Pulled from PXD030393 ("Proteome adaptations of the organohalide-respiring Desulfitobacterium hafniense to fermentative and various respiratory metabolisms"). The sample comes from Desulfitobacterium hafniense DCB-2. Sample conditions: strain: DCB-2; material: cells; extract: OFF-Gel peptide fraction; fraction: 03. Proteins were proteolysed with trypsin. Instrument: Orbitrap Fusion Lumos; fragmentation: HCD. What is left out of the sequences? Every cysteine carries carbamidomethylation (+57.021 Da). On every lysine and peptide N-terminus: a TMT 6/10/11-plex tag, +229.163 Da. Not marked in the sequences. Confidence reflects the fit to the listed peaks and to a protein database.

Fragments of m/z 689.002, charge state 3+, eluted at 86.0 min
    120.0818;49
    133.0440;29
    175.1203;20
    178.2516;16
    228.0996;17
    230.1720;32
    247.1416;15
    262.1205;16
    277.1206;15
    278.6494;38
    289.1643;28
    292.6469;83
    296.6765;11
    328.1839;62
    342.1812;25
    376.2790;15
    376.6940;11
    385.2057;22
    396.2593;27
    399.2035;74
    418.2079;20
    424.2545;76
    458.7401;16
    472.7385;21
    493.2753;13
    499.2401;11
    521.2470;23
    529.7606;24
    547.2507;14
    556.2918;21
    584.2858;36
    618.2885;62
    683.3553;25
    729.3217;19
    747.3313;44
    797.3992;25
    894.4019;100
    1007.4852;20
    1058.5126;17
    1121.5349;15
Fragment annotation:
* 120.08 = imm F
* 133.04 = imm C(cam)
* 175.12 = y1
* 230.17 = whole tag
* 262.12 = int NF
* 277.12 = int FE
* 289.16 = y2
* 292.65 = b3++
* 342.18 = b4++
* 396.26 = a2
* 399.20 = b5++
* 418.21 = y3
* 424.25 = b2
* 472.74 = b6++
* 521.25 = b7-NH3++
* 529.76 = b7++
* 547.25 = y4
* 556.29 = a3
* 584.29 = b3
* 618.29 = y5
* 683.36 = b4
* 729.32 = y6-H2O
* 747.33 = y6
* 797.40 = b5
* 894.40 = y7
* 1007.49 = y8
* 1058.51 = b7
* 1121.53 = y9
Putative peptide: GHCVNFNIFEAEENR
Certainty: near certain, 99%
Modifications: only the fixed ones
Elemental formula: C86[13C]4H134N25[15N]O28S
Calculated monoisotopic mass: 2063.9686 Da
Share of listed intensity explained: 79%
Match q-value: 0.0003
Termini: one end was not made by the enzyme
Residues whose order the peaks leave open: G1-H2